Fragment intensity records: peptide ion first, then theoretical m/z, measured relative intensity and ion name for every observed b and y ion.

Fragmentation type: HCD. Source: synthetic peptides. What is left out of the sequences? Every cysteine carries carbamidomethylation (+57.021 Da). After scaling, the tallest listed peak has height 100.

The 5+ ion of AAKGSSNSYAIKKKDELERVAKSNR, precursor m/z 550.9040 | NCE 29
[143.081, 4][b2] [175.119, 11][y1] [271.176, 3][b3] [308.656, 4][b7++] [352.172, 7][b8++] [376.194, 1][y3] [401.226, 4][y10+++] [415.230, 3][b5] [415.751, 3][y7++] [469.222, 1][b10++]
[478.940, 3][b14+++] [480.273, 4][y8++] [502.262, 8][b6] [504.289, 15][y4] [517.283, 5][b15+++] [524.965, 8][y13+++] [536.815, 7][y9++] [560.297, 4][b16+++] [567.664, 22][y14+++] [601.336, 15][y10++]
[605.358, 40][y15+++] [616.305, 15][b7] [629.037, 100][y16+++] [653.859, 3][b13++] [658.849, 14][y11++] [683.392, 42][y17+++] [703.337, 14][b8] [712.403, 30][y18+++] [722.897, 16][y12++] [750.417, 5][y19+++]
[779.428, 7][y20+++] [786.944, 15][y13++] [827.445, 3][y22+++] [850.992, 5][y14++] [866.400, 3][b9]

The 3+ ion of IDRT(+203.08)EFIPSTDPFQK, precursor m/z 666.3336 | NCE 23
[147.113, 5][y1] [275.171, 4][y2] [385.219, 3][b3] [460.230, 87][y8++] [516.772, 1][y9++] [519.293, 85][y4] [634.320, 6][y5] [735.367, 4][y6] [822.399, 5][y7] [919.452, 100][y8]
[1032.536, 2][y9] [1078.542, 4][b7]

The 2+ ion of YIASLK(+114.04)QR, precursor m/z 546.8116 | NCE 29
[175.119, 3][y1] [277.155, 24][b2] [303.178, 5][y2] [329.703, 1][y4++] [348.192, 5][b3] [373.219, 2][y5++] [408.738, 6][y6++] [435.224, 1][b4] [465.280, 2][y7++] [545.315, 12][y3]
[658.399, 8][y4] [745.432, 27][y5] [816.469, 100][y6] [929.553, 5][y7]

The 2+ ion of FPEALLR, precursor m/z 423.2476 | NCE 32
[175.119, 28][y1] [245.128, 7][b2] [288.203, 6][y2] [349.713, 71][y6++] [374.171, 2][b3] [401.287, 10][y3] [472.324, 69][y4] [601.367, 100][y5] [698.420, 47][y6]

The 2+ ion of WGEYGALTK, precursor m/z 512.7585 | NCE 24
[147.113, 11][y1] [244.108, 24][b2] [248.160, 20][y2] [361.245, 10][y3] [373.151, 16][b3] [432.282, 6][y4] [489.303, 50][y5] [536.214, 2][b4] [652.366, 61][y6] [664.273, 1][b6]
[777.357, 1][b7] [781.409, 40][y7] [838.430, 100][y8]

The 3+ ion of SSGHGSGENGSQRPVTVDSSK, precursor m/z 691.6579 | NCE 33
[147.113, 18][y1] [175.071, 2][b2] [234.145, 14][y2] [321.177, 36][y3] [369.152, 22][b4] [416.724, 3][y8++] [426.173, 12][b5] [436.204, 11][y4] [513.205, 4][b6] [535.272, 4][y5]
[558.804, 3][y10++] [621.266, 6][b13++] [636.320, 6][y6] [687.852, 9][y13++] [699.269, 4][b8] [719.327, 7][b15++] [752.374, 3][y14++] [769.851, 11][b16++] [780.884, 17][y15++] [813.312, 2][b9]
[819.385, 7][b17++] [824.400, 21][y16++] [832.441, 9][y8] [852.911, 100][y17++] [876.898, 29][b18++] [920.414, 6][b19++] [921.440, 5][y18++] [949.951, 5][y19++] [963.930, 5][b20++] [1260.654, 2][y12]

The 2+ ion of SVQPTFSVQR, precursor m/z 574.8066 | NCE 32
[175.119, 9][y1] [187.108, 16][b2] [303.178, 4][y2] [315.166, 7][b3] [402.246, 4][y3] [417.727, 6][y7++] [489.278, 13][y4] [636.346, 7][y5] [737.394, 11][y6] [834.447, 100][y7]
[962.505, 11][y8]

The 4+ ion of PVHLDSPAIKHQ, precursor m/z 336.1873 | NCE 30
[147.076, 47][y1] [167.597, 15][b3++] [197.128, 4][b2] [224.139, 3][b4++] [263.161, 5][y4++] [281.653, 76][b5++] [284.135, 97][y2] [325.169, 100][b6++] [334.187, 74][b3] [347.206, 50][y6++]
[373.695, 30][b7++] [382.540, 11][y10+++] [390.722, 12][y7++] [412.230, 47][y3] [415.563, 4][y11+++] [447.271, 10][b4] [525.314, 26][y4] [562.298, 24][b5] [596.352, 25][y5] [649.330, 64][b6]
[693.404, 13][y6] [817.420, 4][b8]

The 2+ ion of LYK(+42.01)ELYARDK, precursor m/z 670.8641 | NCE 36
[147.113, 9][y1] [262.140, 3][y2] [277.155, 13][b2] [418.241, 8][y3] [447.260, 24][b3] [489.278, 24][y4] [532.790, 25][y8++] [576.303, 10][b4] [614.322, 14][y9++] [652.341, 51][y5]
[765.425, 62][y6] [894.468, 100][y7] [1064.573, 88][y8] [1194.615, 3][b9] [1227.637, 14][y9]

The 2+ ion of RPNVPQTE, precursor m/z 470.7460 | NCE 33
[148.060, 35][y1] [249.108, 39][y2] [254.161, 6][b2] [282.666, 6][b5++] [346.696, 2][b6++] [368.204, 13][b3] [397.219, 2][b7++] [467.272, 100][b4] [474.219, 8][y4] [564.325, 5][b5]
[692.384, 62][b6] [793.432, 7][b7]

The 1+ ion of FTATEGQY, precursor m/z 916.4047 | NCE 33
[182.081, 15][y1] [249.123, 100][b2] [310.140, 43][y2] [320.160, 28][b3] [367.161, 44][y3] [421.208, 69][b4] [550.251, 31][b5] [597.251, 16][y5] [607.272, 15][b6] [735.331, 25][b7]

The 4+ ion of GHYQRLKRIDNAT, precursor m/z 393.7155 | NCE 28
[195.088, 46][b2] [347.202, 25][b8+++] [358.151, 8][b3] [423.239, 17][b10+++] [459.925, 100][y11+++] [461.253, 33][b11+++] [486.210, 8][b4] [505.611, 12][y12+++] [543.823, 38][y9++] [607.852, 8][y10++]